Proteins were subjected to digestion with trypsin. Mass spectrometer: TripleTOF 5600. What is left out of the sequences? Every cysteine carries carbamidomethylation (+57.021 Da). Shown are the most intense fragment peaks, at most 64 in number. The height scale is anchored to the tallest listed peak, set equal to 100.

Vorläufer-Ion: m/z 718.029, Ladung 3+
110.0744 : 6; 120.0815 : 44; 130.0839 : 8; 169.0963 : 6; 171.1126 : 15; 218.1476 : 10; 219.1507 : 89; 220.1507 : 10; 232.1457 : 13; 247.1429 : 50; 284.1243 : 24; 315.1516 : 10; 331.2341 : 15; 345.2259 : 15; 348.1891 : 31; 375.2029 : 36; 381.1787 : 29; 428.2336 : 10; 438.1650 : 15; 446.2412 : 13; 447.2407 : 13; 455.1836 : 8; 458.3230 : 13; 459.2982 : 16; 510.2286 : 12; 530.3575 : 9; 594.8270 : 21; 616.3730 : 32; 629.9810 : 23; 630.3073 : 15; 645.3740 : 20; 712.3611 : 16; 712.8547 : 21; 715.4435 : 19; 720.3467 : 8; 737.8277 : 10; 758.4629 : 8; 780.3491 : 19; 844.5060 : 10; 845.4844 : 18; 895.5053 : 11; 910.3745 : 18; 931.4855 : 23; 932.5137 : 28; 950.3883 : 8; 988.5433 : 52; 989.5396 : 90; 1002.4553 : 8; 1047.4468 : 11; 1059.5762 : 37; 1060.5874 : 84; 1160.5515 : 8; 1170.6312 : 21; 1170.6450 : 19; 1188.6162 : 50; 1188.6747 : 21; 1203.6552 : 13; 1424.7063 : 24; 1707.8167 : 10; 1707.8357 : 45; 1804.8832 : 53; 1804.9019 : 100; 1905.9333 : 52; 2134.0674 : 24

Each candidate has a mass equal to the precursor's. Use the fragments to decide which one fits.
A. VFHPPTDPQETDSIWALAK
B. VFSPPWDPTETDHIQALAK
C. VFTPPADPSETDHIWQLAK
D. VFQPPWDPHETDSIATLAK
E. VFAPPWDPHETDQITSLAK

Answer: C

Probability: 99%
Assigned peaks: 219.1507 = a2, 1804.8832 = y16, 1905.9333 = y17, 247.1429 = b2, 1707.8357 = y15, 120.0815 = F immonium, 348.1891 = b3, 381.1787 = internal-PPAD, 284.1243 = internal-PAD, 1424.7063 = y12, 712.8547 = y12++, 645.3740 = y5, 459.2982 = y4, 712.3611 = prec-NH3+++, 331.2341 = y3, 895.5053 = y7, 218.1476 = y2, 130.0839 = y1-NH3, 758.4629 = y6